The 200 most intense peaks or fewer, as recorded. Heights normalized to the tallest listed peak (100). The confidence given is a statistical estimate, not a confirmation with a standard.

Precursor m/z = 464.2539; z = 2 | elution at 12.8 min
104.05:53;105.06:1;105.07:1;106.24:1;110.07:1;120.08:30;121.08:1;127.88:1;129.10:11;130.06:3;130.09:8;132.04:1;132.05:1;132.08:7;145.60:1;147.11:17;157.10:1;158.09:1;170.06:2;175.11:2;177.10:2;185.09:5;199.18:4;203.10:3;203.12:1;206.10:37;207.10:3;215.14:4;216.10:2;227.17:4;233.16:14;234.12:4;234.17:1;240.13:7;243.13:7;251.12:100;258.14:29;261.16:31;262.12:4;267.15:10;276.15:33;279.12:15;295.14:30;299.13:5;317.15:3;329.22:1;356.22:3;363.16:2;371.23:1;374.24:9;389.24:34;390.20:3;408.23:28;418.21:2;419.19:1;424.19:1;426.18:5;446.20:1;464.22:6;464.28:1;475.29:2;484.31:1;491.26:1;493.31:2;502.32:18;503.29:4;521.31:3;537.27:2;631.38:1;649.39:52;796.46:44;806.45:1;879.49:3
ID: MFFLIEK, probability 0.99
Mass error: -0.3 ppm; Bonds covered: 6 of 6; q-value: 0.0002; Precursor neutral mass: 926.493 Da; Order not fixed by the main ion series: none
What each peak is: a2 251.12, Imm-M 104.05, y5 649.39, y6 796.46, y3 389.24, y2 276.15, internal-FL 261.16, internal-FF 295.14, Imm-F 120.08, y2-H2O 258.14, internal-FFL 408.23, y4 502.32, y1 147.11, b2 279.12, internal-FL-CO 233.16, y1-H2O 129.10, internal-FF-CO 267.15, internal-FLI 374.24, y1-NH3 130.09, internal-IE 243.13, b3 426.18, internal-LI-CO 199.18, internal-FLIE 503.29, internal-LI 227.17, internal-IE-CO 215.14, internal-LIE 356.22, internal-FFLI 521.31, y3-H2O 371.23, Imm-M isotope 105.06, Imm-F isotope 121.08, internal-FL-CO isotope 234.17, y5-H2O 631.38, y4-H2O 484.31

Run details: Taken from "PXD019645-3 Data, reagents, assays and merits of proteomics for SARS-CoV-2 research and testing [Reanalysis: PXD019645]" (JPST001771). Experimental condition: material: cells. Peptides were produced with trypsin as the protease. Acquired on Orbitrap Fusion Lumos.